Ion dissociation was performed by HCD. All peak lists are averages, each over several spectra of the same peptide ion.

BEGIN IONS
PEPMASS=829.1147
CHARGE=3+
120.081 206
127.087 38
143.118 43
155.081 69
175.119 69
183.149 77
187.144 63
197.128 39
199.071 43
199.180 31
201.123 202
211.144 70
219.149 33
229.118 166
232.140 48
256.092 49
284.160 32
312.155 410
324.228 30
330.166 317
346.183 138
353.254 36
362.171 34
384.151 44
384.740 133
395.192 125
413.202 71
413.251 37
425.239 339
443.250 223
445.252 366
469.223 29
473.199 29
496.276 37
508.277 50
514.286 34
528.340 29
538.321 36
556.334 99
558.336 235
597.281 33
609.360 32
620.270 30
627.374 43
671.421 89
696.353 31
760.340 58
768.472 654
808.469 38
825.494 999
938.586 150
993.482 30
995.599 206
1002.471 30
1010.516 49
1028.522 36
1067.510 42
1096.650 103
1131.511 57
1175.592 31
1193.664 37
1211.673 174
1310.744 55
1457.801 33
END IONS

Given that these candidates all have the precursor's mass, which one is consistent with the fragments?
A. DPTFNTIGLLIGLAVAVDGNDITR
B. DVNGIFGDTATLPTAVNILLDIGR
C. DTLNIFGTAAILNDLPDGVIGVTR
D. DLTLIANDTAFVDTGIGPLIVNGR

Option D. b and y ions that find a matching peak: 1 for A, 2 for B, 2 for C and 23 for D.

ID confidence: 0.99
Peak identities:
- 825.49: y8
- 768.47: y7
- 312.16: b3-18
- 445.25: y4
- 425.24: b4-18
- 330.17: b3
- 558.34: y5
- 443.25: b4
- 120.08: imm. F
- 995.60: y10
- 201.12: a2
- 1211.67: y12
- 229.12: b2
- 938.59: y9
- 346.18: y3
- 384.74: y7^2+
- 1096.65: y11
- 556.33: b5
- 671.42: y6
- 183.15: int(PL-28)
- 211.14: int(PL)
- 155.08: int(GP)
- 175.12: y1
- 1310.74: y13
- 1010.52: b10-18
- 232.14: y2
- 627.37: b6
- 127.09: int(GP-28)
- 808.47: y8-17
- 1193.66: y12-18
- 413.25: y8^2+
- 1028.52: b10
- 538.32: b5-18
- 362.17: int(FVD)
- 1457.80: y14
- 609.36: b6-18
- 1175.59: b11
- 324.23: int(PLI)
- 528.34: a5